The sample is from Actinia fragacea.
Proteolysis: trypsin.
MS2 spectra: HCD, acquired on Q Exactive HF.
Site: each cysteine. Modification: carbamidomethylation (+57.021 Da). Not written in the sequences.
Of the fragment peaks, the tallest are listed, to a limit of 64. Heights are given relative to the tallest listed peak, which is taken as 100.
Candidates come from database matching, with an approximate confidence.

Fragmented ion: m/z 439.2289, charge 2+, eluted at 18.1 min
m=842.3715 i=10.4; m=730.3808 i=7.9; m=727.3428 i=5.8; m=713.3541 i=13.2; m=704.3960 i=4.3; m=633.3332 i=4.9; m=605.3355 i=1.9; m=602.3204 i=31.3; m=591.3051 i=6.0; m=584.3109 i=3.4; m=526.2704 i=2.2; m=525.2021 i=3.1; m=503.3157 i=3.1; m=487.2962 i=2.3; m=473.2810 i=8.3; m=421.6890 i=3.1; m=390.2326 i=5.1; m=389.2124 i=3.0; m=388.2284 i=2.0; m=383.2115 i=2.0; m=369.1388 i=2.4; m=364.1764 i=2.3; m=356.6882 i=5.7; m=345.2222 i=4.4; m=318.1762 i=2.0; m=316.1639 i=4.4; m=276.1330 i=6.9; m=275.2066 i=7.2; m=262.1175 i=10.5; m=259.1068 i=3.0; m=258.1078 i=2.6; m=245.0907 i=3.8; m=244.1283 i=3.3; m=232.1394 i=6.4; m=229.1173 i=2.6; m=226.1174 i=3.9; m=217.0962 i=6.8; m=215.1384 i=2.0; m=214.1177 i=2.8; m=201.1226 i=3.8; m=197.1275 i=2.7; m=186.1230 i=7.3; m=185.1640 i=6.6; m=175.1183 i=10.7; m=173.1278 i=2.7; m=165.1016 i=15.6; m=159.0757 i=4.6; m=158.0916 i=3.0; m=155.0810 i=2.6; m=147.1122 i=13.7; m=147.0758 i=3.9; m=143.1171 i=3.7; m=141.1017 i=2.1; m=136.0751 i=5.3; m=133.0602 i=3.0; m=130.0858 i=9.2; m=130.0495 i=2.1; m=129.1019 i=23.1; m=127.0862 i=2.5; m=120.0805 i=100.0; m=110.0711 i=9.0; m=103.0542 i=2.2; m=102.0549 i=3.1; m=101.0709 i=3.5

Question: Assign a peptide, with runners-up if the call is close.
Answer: FQEQIGR - 99%

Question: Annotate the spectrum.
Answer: 101.0709 = Imm-Q, 102.0549 = Imm-E, 120.0805 = Imm-F, 158.0916 = y1-NH3, 175.1183 = y1, 232.1394 = y2, 258.1078 = internal-QE, 259.1068 = b2-NH3, 276.1330 = b2, 345.2222 = y3, 356.6882 = y6-H2O^2, 473.2810 = y4, 584.3109 = y5-H2O, 602.3204 = y5, 713.3541 = y6-NH3, 730.3808 = y6

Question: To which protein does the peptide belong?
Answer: LOW QUALITY PROTEIN: dynein heavy chain 8, axonemal-like (LOC116303772, A0A6P8ISM8, Actinia tenebrosa), residues 3433 to 3439; number of other genes with the same peptide: 1.

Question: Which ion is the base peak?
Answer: m/z 120.0805: Imm-F, the immonium ion of phenylalanine.

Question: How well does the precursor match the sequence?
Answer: -2.4 ppm, based on a calculated m/z of 439.2300.

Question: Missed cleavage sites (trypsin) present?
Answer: None were missed.